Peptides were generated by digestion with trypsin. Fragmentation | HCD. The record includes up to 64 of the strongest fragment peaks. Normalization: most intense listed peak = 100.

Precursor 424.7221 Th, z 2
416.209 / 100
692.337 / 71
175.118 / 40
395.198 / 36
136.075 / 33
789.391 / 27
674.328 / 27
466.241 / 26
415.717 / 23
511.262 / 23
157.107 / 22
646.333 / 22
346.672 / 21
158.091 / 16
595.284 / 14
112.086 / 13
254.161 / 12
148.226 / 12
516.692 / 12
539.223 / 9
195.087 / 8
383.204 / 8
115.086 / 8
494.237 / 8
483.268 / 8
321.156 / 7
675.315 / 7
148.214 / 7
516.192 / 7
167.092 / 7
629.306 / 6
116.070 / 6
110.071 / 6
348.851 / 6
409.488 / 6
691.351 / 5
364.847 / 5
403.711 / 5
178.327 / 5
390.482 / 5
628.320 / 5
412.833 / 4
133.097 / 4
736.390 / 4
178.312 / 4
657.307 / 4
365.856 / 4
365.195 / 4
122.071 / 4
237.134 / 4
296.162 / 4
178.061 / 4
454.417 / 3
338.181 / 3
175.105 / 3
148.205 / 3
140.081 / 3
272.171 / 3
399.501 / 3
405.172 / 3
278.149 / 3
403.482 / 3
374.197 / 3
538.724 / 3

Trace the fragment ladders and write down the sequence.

The precursor at m/z 424.7221 with charge 2+ has a neutral mass of 847.430 Da.

In the y series, reading runs from the C-terminus and begins at water plus a proton (19.018):
y1 175.118: +156.100 = R
y2 338.181: +163.063 = Y
y ion 466.241: +128.060 = perhaps Q, or A + G (order unknown)
y ion 595.284: +129.043 = E
y ion 692.337: +97.053 = P
Last y ion to whole peptide (MH+): 156.10 = R

b ladder as read from the N-terminus, with a proton (1.007) as the base:
b2 254.161: +253.154 = perhaps P + R (order unknown)
b3 383.204: +129.043 = E
b ion 511.262: +128.058 = perhaps Q, or A + G (order unknown)
b ion 674.328: +163.066 = Y
Gap from the last b ion to MH+ - H2O: 156.10 = R

Putting the steps together: RPE[128.058 Da]YR. This is not a full sequence.

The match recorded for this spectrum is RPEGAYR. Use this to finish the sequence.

128.058 = GA (calculated 128.059)
The peptide's calculated mass is 847.430 Da.

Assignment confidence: 0.95
Marked peaks: [(112.086, "Imm-R-NH3"), (136.075, "Imm-Y"), (157.107, "y1-H2O"), (158.091, "y1-NH3"), (175.118, "y1"), (237.134, "b2-NH3"), (254.161, "b2"), (321.156, "y2-NH3"), (338.181, "y2"), (346.672, "y6++"), (365.195, "b3-H2O"), (383.204, "b3"), (415.717, "precursor-H2O++"), (416.209, "precursor-NH3++"), (466.241, "y4"), (483.268, "a5"), (494.237, "b5-NH3"), (511.262, "b5"), (595.284, "y5"), (646.333, "a6"), (674.328, "b6"), (675.315, "y6-NH3"), (692.337, "y6")]